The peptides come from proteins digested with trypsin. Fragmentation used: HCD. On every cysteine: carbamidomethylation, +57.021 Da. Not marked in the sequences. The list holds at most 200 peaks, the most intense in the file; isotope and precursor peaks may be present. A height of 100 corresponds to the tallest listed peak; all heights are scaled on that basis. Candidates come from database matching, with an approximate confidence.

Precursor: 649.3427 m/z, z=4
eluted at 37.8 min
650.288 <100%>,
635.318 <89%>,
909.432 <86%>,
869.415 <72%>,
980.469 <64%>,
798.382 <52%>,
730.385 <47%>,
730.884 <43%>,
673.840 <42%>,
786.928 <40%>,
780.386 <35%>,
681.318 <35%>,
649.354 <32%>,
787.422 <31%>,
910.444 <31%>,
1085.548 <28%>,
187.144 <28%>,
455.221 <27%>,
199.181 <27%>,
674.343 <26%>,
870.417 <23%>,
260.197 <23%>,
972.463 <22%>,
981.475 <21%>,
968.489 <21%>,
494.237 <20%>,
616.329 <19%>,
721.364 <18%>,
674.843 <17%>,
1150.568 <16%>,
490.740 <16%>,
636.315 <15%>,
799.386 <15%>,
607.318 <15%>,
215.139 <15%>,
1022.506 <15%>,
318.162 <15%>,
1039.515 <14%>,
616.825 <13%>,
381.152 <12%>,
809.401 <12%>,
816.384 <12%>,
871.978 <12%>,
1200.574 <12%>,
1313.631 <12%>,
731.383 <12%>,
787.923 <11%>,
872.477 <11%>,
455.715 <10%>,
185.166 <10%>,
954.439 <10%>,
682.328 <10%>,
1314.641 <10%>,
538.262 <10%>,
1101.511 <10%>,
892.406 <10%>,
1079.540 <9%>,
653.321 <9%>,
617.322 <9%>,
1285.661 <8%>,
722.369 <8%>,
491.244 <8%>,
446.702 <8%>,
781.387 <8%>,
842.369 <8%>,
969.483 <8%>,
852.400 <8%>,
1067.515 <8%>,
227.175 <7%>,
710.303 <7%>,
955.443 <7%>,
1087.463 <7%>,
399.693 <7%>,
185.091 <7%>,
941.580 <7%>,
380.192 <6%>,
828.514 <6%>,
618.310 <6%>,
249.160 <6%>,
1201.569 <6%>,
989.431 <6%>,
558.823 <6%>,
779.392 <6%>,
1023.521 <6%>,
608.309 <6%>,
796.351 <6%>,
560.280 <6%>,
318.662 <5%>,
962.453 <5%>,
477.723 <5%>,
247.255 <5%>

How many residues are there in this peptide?
22 residues in total.

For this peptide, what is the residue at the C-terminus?
K, lysine.

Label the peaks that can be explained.
260.20 y2+, 381.15 b3+, 446.70 b8-NH3++, 455.22 b8++, 494.24 b4+, 558.82 y9++, 607.32 b5+, 616.33 y10++, 673.84 y11++, 674.34 y11++ isotope, 674.84 y11++ 2nd isotope, 721.36 b6+, 722.37 b6+ isotope, 730.39 y12++, 730.88 y12++ isotope, 731.38 y12++ 2nd isotope, 786.93 y13++, 809.40 b14-NH3++, 852.40 b7+, 871.98 y15++, 872.48 y15++ isotope, 892.41 b8-NH3+, 909.43 b8+, 1022.51 b9+

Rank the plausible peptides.
#1 DQHLLNMGILIDDRPNNEFVIK, probability 99%